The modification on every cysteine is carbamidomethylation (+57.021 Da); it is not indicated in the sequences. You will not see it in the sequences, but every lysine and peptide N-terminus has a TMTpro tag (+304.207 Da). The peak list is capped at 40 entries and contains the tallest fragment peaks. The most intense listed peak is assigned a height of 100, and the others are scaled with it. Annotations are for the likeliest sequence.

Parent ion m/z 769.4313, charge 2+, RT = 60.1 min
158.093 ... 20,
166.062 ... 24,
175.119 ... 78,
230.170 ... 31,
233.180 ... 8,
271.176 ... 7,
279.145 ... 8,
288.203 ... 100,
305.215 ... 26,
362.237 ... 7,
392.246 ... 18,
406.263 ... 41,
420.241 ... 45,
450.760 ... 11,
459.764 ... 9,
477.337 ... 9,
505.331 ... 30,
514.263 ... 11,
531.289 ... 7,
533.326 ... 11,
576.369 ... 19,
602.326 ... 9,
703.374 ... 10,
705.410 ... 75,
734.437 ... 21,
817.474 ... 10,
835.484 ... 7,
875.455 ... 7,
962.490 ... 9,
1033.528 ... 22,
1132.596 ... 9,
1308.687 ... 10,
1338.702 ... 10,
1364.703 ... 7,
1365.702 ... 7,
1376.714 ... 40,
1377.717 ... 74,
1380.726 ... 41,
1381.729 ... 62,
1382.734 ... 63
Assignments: {"y(1)": 175.119, "y(2)": 288.203, "y(4)": 531.289, "y(5)": 602.326, "y(6)": 703.374, "y(8)": 875.455, "y(9)": 962.490, "y(10)": 1033.528, "y(11)": 1132.596, "b(1)": 406.263, "b(2)": 505.331, "b(3)": 576.369, "b(5)": 734.437, "b(6)": 835.484, "y(1)-NH3": 158.093, "y(2)-NH3": 271.176, "y(4)-NH3": 514.263, "b(6)-H2O": 817.474, "a(2)": 477.337, "intact tag": 305.215}
Putative peptide: TVASATTANEIR (prob. 99%)
Chemical formula: C58[13C]7H113N17[15N]2O23; Calculated mass: 1536.8432 Da; Residues the ladder does not order: N9-E10

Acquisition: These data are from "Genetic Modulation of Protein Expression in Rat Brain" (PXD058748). organism=Rattus norvegicus. Sample details: material: whole brain. Protease for the digest: trypsin. Measured on Orbitrap Fusion (HCD).